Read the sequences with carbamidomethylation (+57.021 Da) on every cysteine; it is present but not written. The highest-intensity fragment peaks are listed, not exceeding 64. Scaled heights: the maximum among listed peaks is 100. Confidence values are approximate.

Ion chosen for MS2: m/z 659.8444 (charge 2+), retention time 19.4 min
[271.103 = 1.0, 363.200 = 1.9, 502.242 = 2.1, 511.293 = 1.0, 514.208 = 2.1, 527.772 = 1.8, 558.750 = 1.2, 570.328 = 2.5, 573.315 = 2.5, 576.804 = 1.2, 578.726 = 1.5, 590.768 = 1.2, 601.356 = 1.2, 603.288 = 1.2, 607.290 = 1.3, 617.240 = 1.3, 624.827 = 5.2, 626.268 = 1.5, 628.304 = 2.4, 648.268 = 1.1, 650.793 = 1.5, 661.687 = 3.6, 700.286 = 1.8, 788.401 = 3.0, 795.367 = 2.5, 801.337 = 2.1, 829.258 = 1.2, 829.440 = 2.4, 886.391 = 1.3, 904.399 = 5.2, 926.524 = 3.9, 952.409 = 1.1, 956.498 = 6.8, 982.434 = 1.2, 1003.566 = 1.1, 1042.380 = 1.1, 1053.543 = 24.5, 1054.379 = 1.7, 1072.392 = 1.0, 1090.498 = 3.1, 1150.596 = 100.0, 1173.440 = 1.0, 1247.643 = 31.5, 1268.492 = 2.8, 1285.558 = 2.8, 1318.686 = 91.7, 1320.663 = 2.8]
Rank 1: APPPPASMPLGQR
Assignment confidence: secure
Formula: C58H95N17O16S
Intensity explained: 77%
Bonds covered: 6 of 12
Source protein: Uncharacterized protein (PDIGIT_LOCUS217, A0A9W4XNX6)
Residues: 53-65
Taxon: Periconia digitata
Precursor neutral mass: 1317.674 Da
Cleavage: one end was not made by the enzyme
Interpreted peaks: 570.328 [y5], 788.401 [y7], 956.498 [y9], 1053.543 [y10], 1150.596 [y11], 1247.643 [y12], 363.200 [b4], 1318.686 [parent]

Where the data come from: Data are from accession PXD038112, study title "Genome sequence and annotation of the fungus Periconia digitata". In terms of species, the sample is from Periconia digitata. Sample conditions: strain: Y3 (CNCM I-4278); material: mycelium. Protease: trypsin. Instrument = timsTOF Pro.